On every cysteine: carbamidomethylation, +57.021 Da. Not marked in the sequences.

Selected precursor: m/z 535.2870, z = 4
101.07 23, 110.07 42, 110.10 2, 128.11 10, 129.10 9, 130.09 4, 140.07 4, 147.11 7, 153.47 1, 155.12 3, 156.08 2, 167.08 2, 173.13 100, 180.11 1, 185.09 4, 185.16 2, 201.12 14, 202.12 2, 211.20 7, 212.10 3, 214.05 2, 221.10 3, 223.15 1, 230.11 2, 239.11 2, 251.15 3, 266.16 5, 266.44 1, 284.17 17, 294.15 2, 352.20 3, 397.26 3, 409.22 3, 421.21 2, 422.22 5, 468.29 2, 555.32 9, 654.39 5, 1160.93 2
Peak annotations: 147.11 [y1 +K], 284.17 [y2 +H], 397.26 [y3 +I], 468.29 [y4 +A], 555.32 [y5 +S], 654.39 [y6 +V], 201.12 [b2 +TV], 129.10 [y1-H2O], 130.09 [y1-NH3], 266.16 [y2-H2O], 173.13 [a2], 212.10 [internal-QT-H2O], 221.10 [internal-TH-H2O], 223.15 [internal-HL-CO], 230.11 [internal-QT], 239.11 [internal-TH], 251.15 [internal-HL], 352.20 [internal-LTH], 409.22 [internal-SAIH], 101.07 [imm Q], 110.07 [imm H]
Top candidate: TVQTVLTHLENTM(ox)VSAIHK (fairly confident)
Mods: oxidation on M13
Error: -0.6 ppm
Share of listed intensity explained: 83%
Bond coverage: 7 of 18
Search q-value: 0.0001
Protein: DNA-binding protein (PHG287, Q7WX55)
Taxon: Cupriavidus necator
Observed mass: 2137.119 Da
Stretches of unproven order: T1-V2, Q3-M13

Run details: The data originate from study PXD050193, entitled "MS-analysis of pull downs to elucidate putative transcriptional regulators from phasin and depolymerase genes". Sample: Cupriavidus necator H16. Conditions of this sample: strain: Re2058/pCB113 (derived from H16); material: promoter pull-down eluate from crude protein extract; medium: mineral salts medium with canola oil and urea; treatment: promoter DNA pull-down. Digestion enzyme: trypsin. Measured on Q Exactive HF. Peaks come from MaxQuant's processed lists, in which most multiply charged fragments are given as 1+.